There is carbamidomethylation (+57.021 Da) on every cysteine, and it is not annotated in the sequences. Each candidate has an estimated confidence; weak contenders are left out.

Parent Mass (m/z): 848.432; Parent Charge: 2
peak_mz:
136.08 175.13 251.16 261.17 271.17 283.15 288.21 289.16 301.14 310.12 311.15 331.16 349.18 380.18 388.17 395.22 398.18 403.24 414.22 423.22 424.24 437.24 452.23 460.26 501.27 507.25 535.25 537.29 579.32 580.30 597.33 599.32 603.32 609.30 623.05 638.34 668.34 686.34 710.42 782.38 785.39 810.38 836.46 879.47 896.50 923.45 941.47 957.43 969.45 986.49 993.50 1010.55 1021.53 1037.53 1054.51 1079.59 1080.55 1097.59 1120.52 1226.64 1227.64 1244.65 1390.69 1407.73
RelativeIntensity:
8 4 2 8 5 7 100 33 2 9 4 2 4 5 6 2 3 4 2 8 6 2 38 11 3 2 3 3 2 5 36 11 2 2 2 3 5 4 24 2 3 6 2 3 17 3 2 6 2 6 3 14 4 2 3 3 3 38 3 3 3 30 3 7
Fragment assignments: 136.08 (Imm-Y), 175.13 (y1), 261.17 (a2), 288.21 (y2), 403.24 (y3), 452.23 (b3), 460.26 (y4), 579.32 (y5-H2O), 580.30 (y5-NH3), 597.33 (y5), 599.32 (b4), 668.34 (b5-H2O), 686.34 (b5), 710.42 (y6), 782.38 (b6-H2O), 879.47 (y7-NH3), 896.50 (y7), 969.45 (b7-NH3), 986.49 (b7), 993.50 (y8-NH3), 1010.55 (y8), 1079.59 (y9-H2O), 1080.55 (y9-NH3), 1097.59 (y9), 1226.64 (y10-H2O), 1227.64 (y10-NH3), 1244.65 (y10), 1407.73 (y11)
Proposed peptide: [+28.0313]-FLYFSNWLHGDIR, probability 90%
Formula: C83H114N20O19 | Bonds covered: 11 of 12 | From protein: Methanethiol oxidase (SELENBP1, A0A671U4Y0) | Position in protein: 309-321 | Taxon: Sparus aurata | Order not fixed by the main ion series: F1-L2

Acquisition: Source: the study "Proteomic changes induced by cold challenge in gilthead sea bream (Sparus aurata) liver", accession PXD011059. This one is from Sparus aurata. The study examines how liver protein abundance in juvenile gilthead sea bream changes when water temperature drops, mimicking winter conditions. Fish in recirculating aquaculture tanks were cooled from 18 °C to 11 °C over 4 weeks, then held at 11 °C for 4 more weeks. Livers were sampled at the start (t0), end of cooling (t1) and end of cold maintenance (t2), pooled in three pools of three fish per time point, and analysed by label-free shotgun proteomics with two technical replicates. Recorded for this sample: material: liver (pool of three fish); time: t2 (end of 4-week cold maintenance at 11 °C); medium: experimental feed formulation; setting: recirculating aquaculture system tanks; extract: urea/thiourea/CHAPS protein extract, filter-aided tryptic digest. Proteins were proteolysed with trypsin. Instrument used: Q-Tof Ultima. Low-resolution MS/MS; allow 0.5 m/z on fragment masses.